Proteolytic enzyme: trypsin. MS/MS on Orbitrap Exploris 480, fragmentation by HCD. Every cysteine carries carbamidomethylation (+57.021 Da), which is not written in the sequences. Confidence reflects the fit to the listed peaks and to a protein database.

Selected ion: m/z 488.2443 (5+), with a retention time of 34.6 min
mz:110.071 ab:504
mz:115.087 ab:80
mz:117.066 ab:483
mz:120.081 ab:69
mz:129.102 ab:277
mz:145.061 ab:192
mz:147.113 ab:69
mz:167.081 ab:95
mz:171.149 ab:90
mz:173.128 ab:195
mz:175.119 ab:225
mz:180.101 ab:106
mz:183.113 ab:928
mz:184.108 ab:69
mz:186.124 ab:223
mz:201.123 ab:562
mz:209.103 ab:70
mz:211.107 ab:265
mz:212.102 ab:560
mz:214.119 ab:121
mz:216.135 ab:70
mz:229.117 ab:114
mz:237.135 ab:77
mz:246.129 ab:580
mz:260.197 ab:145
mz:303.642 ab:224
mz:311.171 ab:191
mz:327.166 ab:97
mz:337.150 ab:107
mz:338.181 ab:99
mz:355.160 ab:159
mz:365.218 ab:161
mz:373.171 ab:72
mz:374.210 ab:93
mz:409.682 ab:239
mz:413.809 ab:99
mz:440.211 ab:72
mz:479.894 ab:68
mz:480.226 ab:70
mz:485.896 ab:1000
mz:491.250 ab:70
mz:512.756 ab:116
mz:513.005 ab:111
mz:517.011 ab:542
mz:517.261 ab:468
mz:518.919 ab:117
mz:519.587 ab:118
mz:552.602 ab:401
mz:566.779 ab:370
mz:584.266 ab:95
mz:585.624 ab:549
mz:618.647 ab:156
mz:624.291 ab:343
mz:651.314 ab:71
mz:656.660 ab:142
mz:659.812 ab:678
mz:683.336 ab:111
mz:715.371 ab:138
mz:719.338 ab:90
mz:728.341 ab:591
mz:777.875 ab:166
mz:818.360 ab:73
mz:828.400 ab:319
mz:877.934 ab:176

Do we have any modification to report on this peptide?
None.

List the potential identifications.
EVGSPNVVTVHADVSKPDDCRR (99%)

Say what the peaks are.
110.07 is H immonium; 117.07 is GS-CO internal; 145.06 is GS internal; 175.12 is y1; 184.11 is PN-CO internal; 186.12 is NV-CO internal; 201.12 is a2; 209.10 is HA internal; 211.11 is b2-H2O; 212.10 is PN internal; 214.12 is NV internal; 216.14 is SK internal; 229.12 is b2; 237.14 is VH internal; 246.13 is y3^2; 303.64 is y4^2; 311.17 is PNV internal; 338.18 is TVH internal; 355.16 is b4-H2O; 373.17 is b4; 409.68 is y6^2; 440.21 is y11^3; 485.90 is y12^3; 491.25 is y3; 518.92 is y13^3; 552.60 is y14^3; 566.78 is y9^2; 584.27 is b6; 585.62 is y15^3; 618.65 is y16^3; 624.29 is y10^2; 656.66 is y17^3; 659.81 is y11^2; 683.34 is b7; 719.34 is y12-H2O^2; 728.34 is y12^2; 777.88 is y13^2; 818.36 is y6; 828.40 is y14^2; 877.93 is y15^2

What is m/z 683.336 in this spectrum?
The ion observed at m/z 683.336 is b7. It represents the first 7 residues (EVGSPNV), charge 1+.

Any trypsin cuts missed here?
1 found, after R21.

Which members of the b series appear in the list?
b2, b4, b6 and b7.

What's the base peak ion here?
The peak at m/z 485.896 is assigned to y12^3, which represents the last 12 residues (HADVSKPDDCRR), charge 3+.